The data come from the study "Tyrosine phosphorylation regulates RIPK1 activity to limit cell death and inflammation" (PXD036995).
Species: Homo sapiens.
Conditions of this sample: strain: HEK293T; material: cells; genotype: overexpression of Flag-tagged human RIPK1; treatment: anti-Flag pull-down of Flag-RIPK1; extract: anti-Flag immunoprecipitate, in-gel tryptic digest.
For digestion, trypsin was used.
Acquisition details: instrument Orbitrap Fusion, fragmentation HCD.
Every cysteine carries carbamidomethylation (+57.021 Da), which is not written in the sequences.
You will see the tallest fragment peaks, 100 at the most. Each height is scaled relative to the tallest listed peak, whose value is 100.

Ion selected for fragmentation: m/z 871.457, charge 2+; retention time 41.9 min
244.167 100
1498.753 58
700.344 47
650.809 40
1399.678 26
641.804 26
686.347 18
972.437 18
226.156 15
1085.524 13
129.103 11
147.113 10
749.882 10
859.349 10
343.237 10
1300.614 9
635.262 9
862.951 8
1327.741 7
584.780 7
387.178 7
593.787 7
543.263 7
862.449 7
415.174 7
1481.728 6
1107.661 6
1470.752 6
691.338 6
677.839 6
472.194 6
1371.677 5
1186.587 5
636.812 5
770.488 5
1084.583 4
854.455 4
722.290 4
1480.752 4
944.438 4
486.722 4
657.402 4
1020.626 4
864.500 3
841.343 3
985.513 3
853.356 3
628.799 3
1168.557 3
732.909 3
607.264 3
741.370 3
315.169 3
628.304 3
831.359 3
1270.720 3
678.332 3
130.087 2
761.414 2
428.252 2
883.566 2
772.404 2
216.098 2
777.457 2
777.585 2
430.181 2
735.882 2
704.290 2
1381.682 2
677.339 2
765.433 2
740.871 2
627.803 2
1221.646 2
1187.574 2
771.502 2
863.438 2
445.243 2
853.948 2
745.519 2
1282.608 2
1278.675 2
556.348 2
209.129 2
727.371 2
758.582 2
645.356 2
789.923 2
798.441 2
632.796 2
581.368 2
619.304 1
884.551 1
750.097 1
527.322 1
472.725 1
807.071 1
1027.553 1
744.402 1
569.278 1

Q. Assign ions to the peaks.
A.
y1: 147.113
y2: 244.167
y3: 343.237
y5: 556.348
y6: 657.402
y7: 770.488
y8: 883.566
y9: 1020.626
y10: 1107.661
y11: 1270.720
y12: 1327.741
y13^2+: 732.909
y14^2+: 761.414
y15^2+: 789.923
b4: 415.174
b5: 472.194
b6: 635.262
b7: 722.290
b8: 859.349
b8^2+: 430.181
b9: 972.437
b9^2+: 486.722
b10: 1085.524
b10^2+: 543.263
b11: 1186.587
b11^2+: 593.787
b12: 1300.614
b12^2+: 650.809
b13: 1399.678
b13^2+: 700.344
b14: 1498.753
b14^2+: 749.882
y1-18: 129.103
y1-17: 130.087
y2-18: 226.156
b7-18: 704.290
b8-18: 841.343
b11-18: 1168.557
b11-18^2+: 584.780
b12-18: 1282.608
b12-18^2+: 641.804
b13-18: 1381.682
b13-18^2+: 691.338
b14-18: 1480.752
b14-17: 1481.728
b14-18^2+: 740.871
b14-17^2+: 741.370
a4: 387.178
a6: 607.264
a8: 831.359
a9: 944.438
a14: 1470.752
precursor-18^2+: 862.449
precursor-17^2+: 862.951
int TN: 216.098
int TNV: 315.169
int LTNV: 428.252

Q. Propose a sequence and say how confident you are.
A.
#1 YGGHGYSHILTNVVPK	0.99

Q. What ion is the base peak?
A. m/z 244.167 = y2; the last 2 residues (PK), charge 1+.

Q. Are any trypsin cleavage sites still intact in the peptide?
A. No.

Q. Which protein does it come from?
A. N-acetyltaurine hydrolase (PTER, Q96BW5), residues 308 to 323.